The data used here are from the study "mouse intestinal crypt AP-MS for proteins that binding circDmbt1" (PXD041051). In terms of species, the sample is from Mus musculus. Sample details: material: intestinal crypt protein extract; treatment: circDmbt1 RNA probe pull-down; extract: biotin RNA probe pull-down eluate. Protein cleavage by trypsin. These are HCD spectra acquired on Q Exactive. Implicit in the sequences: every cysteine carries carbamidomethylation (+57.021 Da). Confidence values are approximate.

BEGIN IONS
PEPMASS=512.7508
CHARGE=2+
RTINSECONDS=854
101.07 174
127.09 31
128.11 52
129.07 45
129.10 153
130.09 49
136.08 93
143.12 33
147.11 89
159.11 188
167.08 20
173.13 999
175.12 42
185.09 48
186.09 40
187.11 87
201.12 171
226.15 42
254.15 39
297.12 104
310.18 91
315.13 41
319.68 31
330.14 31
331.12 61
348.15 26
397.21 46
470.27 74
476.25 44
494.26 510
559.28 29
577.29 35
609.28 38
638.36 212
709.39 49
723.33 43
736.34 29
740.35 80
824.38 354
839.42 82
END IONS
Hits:
1. TVTNDPSYK [firm]
Modifications: none
Precursor mass error: -0.2 ppm
Intensity explained: 65%
Bond coverage: 7 of 8
From protein: UDP-glucuronosyltransferase (Ugt2b34, Q8K154)
Residues: 434-442
Protein's organism: Mus musculus
Residues whose order the peaks leave open: T1-V2
Assigned peaks:
y1	147.11
y2	310.18
y3	397.21
y4	494.26
y5	609.28
y6	723.33
y7	824.38
b2	201.12
y1-H2O	129.10
y1-NH3	130.09
y4-H2O	476.25
a2	173.13
internal PS-H2O	167.08
internal PS	185.09
internal PSY-H2O	330.14
internal TND	331.12
internal PSY	348.15
Y immonium	136.08